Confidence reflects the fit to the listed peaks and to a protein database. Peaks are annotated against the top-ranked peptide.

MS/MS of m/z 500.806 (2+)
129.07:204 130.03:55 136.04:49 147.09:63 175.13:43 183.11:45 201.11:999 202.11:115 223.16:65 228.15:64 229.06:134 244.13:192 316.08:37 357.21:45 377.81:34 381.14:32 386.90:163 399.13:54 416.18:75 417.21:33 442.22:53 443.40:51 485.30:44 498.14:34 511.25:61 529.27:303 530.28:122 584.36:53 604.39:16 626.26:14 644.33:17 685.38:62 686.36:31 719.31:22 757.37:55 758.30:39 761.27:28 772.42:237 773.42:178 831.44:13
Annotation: y1 +K 147.09, y2 +P 244.13, y3 +I 357.21, y4 +K 485.30, y5 +V 584.36, y6 +T 685.38, y7 +S 772.42, y7²⁺ 386.90, b2 +DI 229.06, b3 +S 316.08, b6 +TVK 644.33, b7 +I 757.37, y1-H2O 129.07, b4-H2O 399.13, b5-H2O 498.14, b6-H2O 626.26, a2 201.11, y6+i 686.36
Peptide: DISTVKIPK (almost certain, 99%)
Elemental formula: C45H81N11O14
Calculated mass: 999.5964 Da
Cleavages seen: 7 of 8
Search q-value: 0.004
Precursor neutral mass: 999.597 Da
Residues the ladder does not order: D1-I2

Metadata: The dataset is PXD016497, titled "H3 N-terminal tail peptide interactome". Sample organism: Xenopus laevis. The peptides come from proteins digested with trypsin. These are HCD spectra acquired on Orbitrap Fusion. Fragment tolerance: 0.5 m/z.